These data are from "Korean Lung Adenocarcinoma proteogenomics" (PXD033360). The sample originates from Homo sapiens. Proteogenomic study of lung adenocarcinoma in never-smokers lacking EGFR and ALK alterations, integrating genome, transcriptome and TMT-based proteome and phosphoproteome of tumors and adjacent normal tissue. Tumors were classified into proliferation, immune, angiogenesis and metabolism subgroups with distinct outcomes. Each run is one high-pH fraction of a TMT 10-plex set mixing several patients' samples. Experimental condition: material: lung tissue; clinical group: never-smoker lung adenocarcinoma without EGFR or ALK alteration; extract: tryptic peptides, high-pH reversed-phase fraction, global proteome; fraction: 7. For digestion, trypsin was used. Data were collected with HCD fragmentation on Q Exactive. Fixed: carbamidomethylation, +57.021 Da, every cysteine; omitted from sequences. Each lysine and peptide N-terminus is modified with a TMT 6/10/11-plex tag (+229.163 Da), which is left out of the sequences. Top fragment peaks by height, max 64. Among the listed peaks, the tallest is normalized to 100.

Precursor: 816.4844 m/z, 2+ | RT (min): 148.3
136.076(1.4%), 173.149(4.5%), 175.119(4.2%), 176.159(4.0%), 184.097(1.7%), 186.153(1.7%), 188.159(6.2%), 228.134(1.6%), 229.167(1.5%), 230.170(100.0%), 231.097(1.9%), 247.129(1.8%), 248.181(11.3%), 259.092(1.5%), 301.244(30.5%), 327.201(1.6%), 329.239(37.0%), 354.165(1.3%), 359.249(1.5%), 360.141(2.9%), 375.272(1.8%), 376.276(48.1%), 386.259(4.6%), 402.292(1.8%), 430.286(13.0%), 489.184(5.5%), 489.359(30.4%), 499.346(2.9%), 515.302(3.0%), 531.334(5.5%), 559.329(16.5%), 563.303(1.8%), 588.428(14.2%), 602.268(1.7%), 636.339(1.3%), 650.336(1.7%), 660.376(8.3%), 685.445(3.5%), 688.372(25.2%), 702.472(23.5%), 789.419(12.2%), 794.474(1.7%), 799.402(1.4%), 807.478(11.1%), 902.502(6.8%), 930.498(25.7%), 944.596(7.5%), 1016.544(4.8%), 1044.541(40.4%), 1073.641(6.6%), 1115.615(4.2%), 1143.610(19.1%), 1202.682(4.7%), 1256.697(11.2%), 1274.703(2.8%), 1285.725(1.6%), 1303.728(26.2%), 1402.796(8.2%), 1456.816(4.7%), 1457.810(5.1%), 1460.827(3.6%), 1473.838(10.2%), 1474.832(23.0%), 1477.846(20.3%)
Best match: VTEEEINVLK [99%]
Chemical formula: C67[13C]8H128N14[15N]2O23; Precursor error: -0.3 ppm; Matched intensity: 78%; Bonds covered: 8 of 9; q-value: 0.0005; Measured neutral mass: 1630.954 Da
Annotated peaks:
m/z 228.13: IN internal
m/z 230.17: tag ion
m/z 231.10: TE internal
m/z 259.09: EE internal
m/z 301.24: a1
m/z 327.20: INV internal
m/z 329.24: b1
m/z 359.25: y1-NH3
m/z 360.14: TEE internal
m/z 376.28: y1
m/z 402.29: a2
m/z 430.29: b2
m/z 489.18: TEEE internal
m/z 489.36: y2
m/z 531.33: a3
m/z 559.33: b3
m/z 588.43: y3
m/z 660.38: a4
m/z 685.45: y4-NH3
m/z 688.37: b4
m/z 702.47: y4
m/z 799.40: b5-H2O
m/z 807.48: parent-H2O²⁺
m/z 902.50: a6
m/z 930.50: b6
m/z 944.60: y6
m/z 1016.54: a7
m/z 1044.54: b7
m/z 1073.64: y7
m/z 1115.62: a8
m/z 1143.61: b8
m/z 1202.68: y8
m/z 1256.70: b9
m/z 1285.73: y9-H2O
m/z 1303.73: y9